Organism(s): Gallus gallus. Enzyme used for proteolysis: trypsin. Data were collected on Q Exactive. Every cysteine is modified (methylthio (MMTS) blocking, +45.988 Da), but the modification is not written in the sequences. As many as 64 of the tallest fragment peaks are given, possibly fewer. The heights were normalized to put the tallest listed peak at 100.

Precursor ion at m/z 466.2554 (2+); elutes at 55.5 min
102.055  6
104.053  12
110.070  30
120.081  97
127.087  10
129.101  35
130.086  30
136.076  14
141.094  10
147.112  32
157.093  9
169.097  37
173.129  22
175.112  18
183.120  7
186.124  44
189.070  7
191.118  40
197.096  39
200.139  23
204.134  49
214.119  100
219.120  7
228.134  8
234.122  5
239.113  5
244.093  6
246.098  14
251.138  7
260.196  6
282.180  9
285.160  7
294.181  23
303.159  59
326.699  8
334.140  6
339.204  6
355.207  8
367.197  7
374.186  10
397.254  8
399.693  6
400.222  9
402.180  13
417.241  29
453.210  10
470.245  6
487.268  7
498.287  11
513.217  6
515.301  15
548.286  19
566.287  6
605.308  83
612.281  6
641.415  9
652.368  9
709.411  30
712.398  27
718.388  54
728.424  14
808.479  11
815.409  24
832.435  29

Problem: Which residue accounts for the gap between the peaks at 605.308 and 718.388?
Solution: The gap amounts to 113.080; the matching residue is leucine or isoleucine (L/I) at residue mass 113.084.

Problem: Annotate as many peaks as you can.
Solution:
y1	147.11
y2	204.13
y4	417.24
y5	548.29
y6	605.31
y6²⁺	303.16
y7	718.39
y8	832.44
b2	214.12
y1-H2O	129.10
y1-NH3	130.09
y4-NH3	400.22
y8-NH3	815.41
b4-NH3	367.20
b6-NH3	612.28
a2	186.12
internal-GM	189.07
internal-NL-CO	200.14
internal-NL	228.13
internal-GMNV	402.18
immonium M	104.05

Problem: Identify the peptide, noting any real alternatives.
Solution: VNLGMNVGK
Confidence in the match: near certain

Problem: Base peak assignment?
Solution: mz=214.119; ion=b2; description=the first 2 residues (VN), charge 1+

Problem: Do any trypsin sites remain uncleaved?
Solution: Missed sites: 0.